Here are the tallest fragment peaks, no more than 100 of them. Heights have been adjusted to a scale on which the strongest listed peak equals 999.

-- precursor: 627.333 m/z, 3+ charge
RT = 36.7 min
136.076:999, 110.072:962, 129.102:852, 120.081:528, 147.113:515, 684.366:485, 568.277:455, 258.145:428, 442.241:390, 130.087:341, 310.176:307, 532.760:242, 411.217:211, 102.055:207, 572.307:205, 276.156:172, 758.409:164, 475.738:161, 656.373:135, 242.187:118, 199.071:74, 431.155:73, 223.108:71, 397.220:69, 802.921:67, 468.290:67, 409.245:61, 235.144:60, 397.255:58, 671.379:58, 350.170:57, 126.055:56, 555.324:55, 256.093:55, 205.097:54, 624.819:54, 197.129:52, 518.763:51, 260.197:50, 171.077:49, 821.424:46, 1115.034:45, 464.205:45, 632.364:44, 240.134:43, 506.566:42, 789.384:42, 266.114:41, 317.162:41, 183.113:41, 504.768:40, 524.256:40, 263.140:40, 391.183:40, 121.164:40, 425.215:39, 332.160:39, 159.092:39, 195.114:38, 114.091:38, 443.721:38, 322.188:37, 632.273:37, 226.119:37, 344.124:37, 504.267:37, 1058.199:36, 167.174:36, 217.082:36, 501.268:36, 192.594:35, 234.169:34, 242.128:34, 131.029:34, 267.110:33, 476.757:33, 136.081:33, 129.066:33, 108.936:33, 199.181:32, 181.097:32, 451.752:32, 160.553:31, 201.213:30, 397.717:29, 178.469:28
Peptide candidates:
#1 RVADLEHENALLKDEK, 0.99
PTMs: none
Intensity explained: 61%
Protein: Unconventional myosin-Vb (Myo5b, P21271)
Neutral mass: 1878.977 Da
Ion assignments: 147.113: y1 | 276.156: y2 | 391.183: y3 | 632.364: y5 | 442.241: b4 | 555.324: b5 | 684.366: b6 | 821.424: b7 | 411.217: b7^2 | 475.738: b8^2 | 532.760: b9^2 | 568.277: b10^2 | 624.819: b11^2 | 802.921: b14^2 | 129.102: y1-18 | 130.087: y1-17 | 258.145: y2-18 | 501.268: y4-18 | 120.081: b2-17^2 | 425.215: b4-17 | 656.373: a6 | 242.187: int(LK) | 267.110: int(EH) | 102.055: immonium E | 110.072: immonium H

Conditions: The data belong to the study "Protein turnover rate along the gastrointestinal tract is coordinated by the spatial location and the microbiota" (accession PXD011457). The origin of the sample is Mus musculus. Conditions of this sample: fraction: SAX fraction pH 3. The digest was prepared with trypsin. The fragments were produced by HCD.